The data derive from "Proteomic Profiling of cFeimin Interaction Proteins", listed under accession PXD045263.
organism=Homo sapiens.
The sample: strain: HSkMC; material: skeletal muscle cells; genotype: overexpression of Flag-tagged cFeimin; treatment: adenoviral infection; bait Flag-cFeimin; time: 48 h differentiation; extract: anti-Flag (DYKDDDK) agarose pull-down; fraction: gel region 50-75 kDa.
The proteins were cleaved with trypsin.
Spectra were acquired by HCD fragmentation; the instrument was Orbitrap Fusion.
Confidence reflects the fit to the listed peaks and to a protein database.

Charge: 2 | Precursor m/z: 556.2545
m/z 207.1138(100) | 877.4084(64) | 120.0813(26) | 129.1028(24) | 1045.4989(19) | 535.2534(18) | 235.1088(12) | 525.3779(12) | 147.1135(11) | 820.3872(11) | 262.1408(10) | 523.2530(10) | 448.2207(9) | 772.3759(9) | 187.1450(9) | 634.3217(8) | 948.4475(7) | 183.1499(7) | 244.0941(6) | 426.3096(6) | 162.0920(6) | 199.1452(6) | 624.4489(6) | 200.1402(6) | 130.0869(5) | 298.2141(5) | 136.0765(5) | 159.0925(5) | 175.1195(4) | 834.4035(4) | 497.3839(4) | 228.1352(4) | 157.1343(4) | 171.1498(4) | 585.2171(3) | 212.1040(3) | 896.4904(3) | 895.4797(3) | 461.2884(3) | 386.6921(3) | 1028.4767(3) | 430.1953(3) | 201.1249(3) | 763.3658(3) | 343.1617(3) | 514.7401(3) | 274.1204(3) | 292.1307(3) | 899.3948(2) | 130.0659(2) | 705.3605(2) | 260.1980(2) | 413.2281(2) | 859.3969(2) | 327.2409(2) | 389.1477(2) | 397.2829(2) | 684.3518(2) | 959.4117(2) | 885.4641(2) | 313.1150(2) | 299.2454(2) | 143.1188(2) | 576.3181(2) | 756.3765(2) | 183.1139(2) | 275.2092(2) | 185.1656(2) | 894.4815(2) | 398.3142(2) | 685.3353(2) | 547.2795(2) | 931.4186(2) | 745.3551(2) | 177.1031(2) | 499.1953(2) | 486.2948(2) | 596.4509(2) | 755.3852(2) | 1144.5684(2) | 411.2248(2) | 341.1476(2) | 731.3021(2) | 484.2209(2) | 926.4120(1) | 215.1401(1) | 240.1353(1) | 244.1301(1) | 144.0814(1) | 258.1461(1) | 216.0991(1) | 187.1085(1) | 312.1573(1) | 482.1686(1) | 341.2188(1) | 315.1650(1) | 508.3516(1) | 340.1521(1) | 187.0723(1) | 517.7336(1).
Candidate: SFGGEVSWDK (99%)
PTMs: none; Chemical formula: C50H70N12O17; Theoretical neutral mass: 1110.4982 Da; Error: -3.4 ppm; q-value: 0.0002; Protein's organism: Homo sapiens; Neutral mass: 1110.494 Da
Annotated peaks: 120.0813 -> imm F, 129.1028 -> y1-H2O+, 130.0869 -> y1-NH3+, 147.1135 -> y1+, 159.0925 -> imm W, 187.0723 -> internal GE, 187.1085 -> internal VS, 207.1138 -> a2+, 235.1088 -> b2+, 244.0941 -> internal GGE, 244.1301 -> y2-H2O+, 262.1408 -> y2+, 274.1204 -> b3-H2O+, 292.1307 -> b3+, 343.1617 -> internal GGEV, 389.1477 -> internal SWD, 448.2207 -> y3+, 535.2534 -> y4+, 634.3217 -> y5+, 745.3551 -> y6-H2O+, 763.3658 -> y6+, 820.3872 -> y7+, 859.3969 -> y8-H2O+, 877.4084 -> y8+
Probably mixed in: KVVVVVPNEEDWKK, 3+, precursor 556.98. Ions: 275.2092 -> y2+, 327.2409 -> b3+, 426.3096 -> b4+, 461.2884 -> y3+, 525.3779 -> b5+, 576.3181 -> y4+, 624.4489 -> b6+, 705.3605 -> y5+, 834.4035 -> y6+, 948.4475 -> y7+, 1045.4989 -> y8+, 1144.5684 -> y9+